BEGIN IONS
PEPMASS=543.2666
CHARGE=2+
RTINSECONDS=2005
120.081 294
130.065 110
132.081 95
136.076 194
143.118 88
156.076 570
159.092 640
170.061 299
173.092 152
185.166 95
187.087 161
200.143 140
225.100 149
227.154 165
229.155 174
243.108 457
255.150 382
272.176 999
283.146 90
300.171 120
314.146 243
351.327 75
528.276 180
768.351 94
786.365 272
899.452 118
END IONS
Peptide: WIEETIASH
Conf.: firm, 99%
PTMs: none
Theoretical neutral mass: 1084.5189 Da
Precursor error: -0.3 ppm
Matched intensity: 60%
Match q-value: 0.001
Order taken from the database: T5-I6
Fragment ions:
m/z 156.076: y1
m/z 159.092: imm W
m/z 225.100: y2-H2O
m/z 243.108: y2
m/z 272.176: a2
m/z 300.171: b2
m/z 314.146: y3
m/z 528.276: y5
m/z 768.351: y7-H2O
m/z 786.365: y7
m/z 899.452: y8

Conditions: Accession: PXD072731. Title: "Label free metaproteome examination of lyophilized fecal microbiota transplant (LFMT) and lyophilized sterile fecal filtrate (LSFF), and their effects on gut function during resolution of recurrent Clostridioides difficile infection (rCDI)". The material is from Homo sapiens. Digestion enzyme: trypsin. Tandem mass spectra were obtained on Orbitrap Exploris 480 by means of HCD fragmentation.